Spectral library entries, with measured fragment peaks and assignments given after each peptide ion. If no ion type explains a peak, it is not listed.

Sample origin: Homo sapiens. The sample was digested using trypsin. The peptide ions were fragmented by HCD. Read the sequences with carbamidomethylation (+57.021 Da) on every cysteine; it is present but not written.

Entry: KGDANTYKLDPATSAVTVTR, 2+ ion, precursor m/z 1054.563
[175.12,6] = y1 / [276.17,2] = y2 / [301.15,1] = b3 / [469.21,5] = b5-NH3 / [476.29,5] = y4 / [486.23,4] = b5 / [569.27,4] = b6-H2O / [575.36,1] = y5 /
[587.28,6] = b6 / [646.39,1] = y6 / [722.35,2] = a7 / [732.33,2] = b7-H2O / [733.32,2] = b7-NH3 / [750.35,13] = b7 / [834.47,2] = y8 / [861.41,1] = b8-NH3 /
[878.44,15] = b8 / [904.49,12] = y17 2+ / [961.99,2] = y18 2+ / [973.52,8] = b9-H2O / [990.51,6] = y19 2+ / [991.01,9] = y19 2+ M+1 / [991.52,19] = b9 / [1002.57,100] = y10 /
[1045.56,21] = p-H2O 2+ / [1046.05,45] = p-NH3 2+ / [1088.55,2] = b10-H2O / [1089.53,5] = b10-NH3 / [1106.56,60] = b10 / [1117.59,27] = y11 / [1230.68,23] = y12 / [1358.77,16] = y13 /
[1521.84,8] = y14 / [1622.88,5] = y15
Est. probability: 99%

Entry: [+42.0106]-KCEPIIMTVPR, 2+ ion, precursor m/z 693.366
[102.06,6] = imm(E) / [133.04,4] = imm(C(cam)) / [143.12,13] = a1 / [171.11,16] = b1 / [175.12,8] = y1 / [211.14,3] = internal-PI / [255.15,6] = y2-NH3 / [272.17,6] = y2 /
[331.14,12] = b2 / [432.19,5] = a3 / [460.19,20] = b3 / [463.78,5] = y8 2+ / [472.29,7] = y4 / [603.32,14] = y5 / [684.36,14] = p-H2O 2+ / [684.85,56] = p-NH3 2+ /
[716.42,15] = y6 / [829.51,9] = y7 / [926.55,100] = y8 / [1055.59,50] = y9 / [1215.62,44] = y10
Est. probability: 99%

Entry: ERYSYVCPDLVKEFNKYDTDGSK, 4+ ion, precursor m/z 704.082
[102.06,10] = a1 / [120.08,34] = imm(F) / [129.10,97] = y1-H2O / [130.09,18] = y1-NH3 / [133.04,100] = imm(C(cam)) / [136.08,69] = imm(Y) / [147.11,25] = y1 / [185.09,9] = internal-PD-CO /
[213.09,53] = internal-PD / [234.14,8] = y2 / [291.17,42] = y3 / [326.17,48] = internal-PDL / [373.12,14] = internal-CPD / [406.19,9] = y4 / [425.24,11] = internal-PDLV / [507.24,27] = y5 /
[518.24,7] = b4-H2O / [536.25,19] = b4 / [622.27,24] = y6 / [671.31,32] = a5 / [681.30,7] = b5-H2O / [699.31,92] = b5 / [716.34,15] = y12 2+ / [765.87,8] = y13 2+ /
[770.38,55] = a6 / [785.33,32] = y7 / [798.38,90] = b6 / [822.42,9] = y14 2+ / [879.93,7] = y15 2+ / [913.42,9] = y8 / [928.46,21] = y16 2+ / [930.42,14] = a7 /
[958.41,16] = b7 / [1027.47,7] = y9 / [1170.49,12] = b9 / [1174.54,11] = y10 / [1303.58,10] = y11 / [1431.68,9] = y12
Est. probability: 99%

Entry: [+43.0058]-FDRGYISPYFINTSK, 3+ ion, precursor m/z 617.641
[147.11,8] = y1 / [157.10,9] = internal-SP-CO / [185.09,7] = internal-SP / [201.12,9] = internal-IS / [233.13,38] = internal-PY-CO / [234.15,19] = y2 / [261.12,19] = internal-PY / [335.19,13] = y3 /
[408.19,13] = internal-PYF / [432.70,10] = b7-H2O 2+ / [441.71,9] = b7 2+ / [449.23,37] = y4 / [485.25,45] = y8 2+ / [519.23,14] = b4 / [562.32,39] = y5 / [654.30,22] = a5 /
[682.29,100] = b5 / [709.39,98] = y6 / [767.38,39] = a6 / [795.38,76] = b6 / [854.42,29] = a7 / [864.40,49] = b7-H2O / [872.45,59] = y7 / [882.41,84] = b7 /
[969.50,75] = y8 / [1056.54,17] = y9 / [1114.53,7] = a9 / [1142.52,12] = b9
Est. probability: 99%